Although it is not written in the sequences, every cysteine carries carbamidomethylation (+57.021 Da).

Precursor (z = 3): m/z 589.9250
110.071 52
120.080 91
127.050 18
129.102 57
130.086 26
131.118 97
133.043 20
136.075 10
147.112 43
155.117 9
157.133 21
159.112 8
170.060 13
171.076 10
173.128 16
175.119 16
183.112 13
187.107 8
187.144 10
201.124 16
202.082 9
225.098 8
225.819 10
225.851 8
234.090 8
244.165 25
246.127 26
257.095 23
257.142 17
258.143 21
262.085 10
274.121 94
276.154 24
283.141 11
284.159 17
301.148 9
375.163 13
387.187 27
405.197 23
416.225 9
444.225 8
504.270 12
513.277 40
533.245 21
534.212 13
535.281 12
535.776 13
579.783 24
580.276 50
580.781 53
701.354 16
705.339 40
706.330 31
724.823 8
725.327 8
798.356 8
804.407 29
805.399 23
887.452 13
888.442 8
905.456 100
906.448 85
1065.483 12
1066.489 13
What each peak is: y1 +R = 175.119, y4 +GPS = 416.225, y5 +P = 513.277, y5^2 = 257.142, y7 +ST = 701.354, y9 +SV = 887.452, y9^2 = 444.225, y14^2 = 724.823, y15^2 +F = 798.356, b10^2 = 534.212, immonium H = 110.071, immonium F = 120.080, y14^2 isotope = 725.327
Top candidate: GDFDDGHHSVSTPGPSR
Chance of being right: 0.85
Elemental formula: C73H106N24O28
Calculated monoisotopic mass: 1766.7608 Da
Backbone bonds with an ion: 7 of 16
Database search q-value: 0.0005
Measured neutral mass: 1766.753 Da
Cleavage: one end was not made by the enzyme

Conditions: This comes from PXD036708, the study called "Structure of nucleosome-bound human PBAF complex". Biological source: Homo sapiens. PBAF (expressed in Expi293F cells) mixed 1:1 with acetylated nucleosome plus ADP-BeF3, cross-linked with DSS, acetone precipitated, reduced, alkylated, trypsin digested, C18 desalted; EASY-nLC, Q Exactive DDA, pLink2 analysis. Sample details: strain: Expi293F; material: purified recombinant PBAF complex bound to acetylated nucleosome; treatment: DSS cross-linking with ADP-BeF3. The peptides result from digestion with trypsin. Recorded with HCD fragmentation (instrument: Q Exactive).